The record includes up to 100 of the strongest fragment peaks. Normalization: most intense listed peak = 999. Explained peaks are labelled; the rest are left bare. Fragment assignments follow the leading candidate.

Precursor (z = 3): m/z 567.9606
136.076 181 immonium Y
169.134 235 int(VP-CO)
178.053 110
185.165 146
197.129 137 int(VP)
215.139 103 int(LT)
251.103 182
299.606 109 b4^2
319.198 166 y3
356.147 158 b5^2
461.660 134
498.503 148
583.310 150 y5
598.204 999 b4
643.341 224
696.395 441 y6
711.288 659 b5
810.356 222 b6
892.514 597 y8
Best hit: [Carbamidomethyl]-C[Carbamidomethyl]NEHLVPVLTYTAK (0.25); or C[Carbamidomethyl]NEH[Carbamidomethyl]LVPVLTYTAK (0.10); or none of these (0.65)
Measured neutral mass: 1700.860 Da

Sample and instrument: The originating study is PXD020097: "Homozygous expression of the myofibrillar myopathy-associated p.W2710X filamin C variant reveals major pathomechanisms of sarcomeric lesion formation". This one is from Mus musculus. Sample details: material: soleus muscle fiber sarcoplasm, laser-microdissected; extract: tryptic digest. Digestion enzyme: trypsin. The data come from Q Exactive.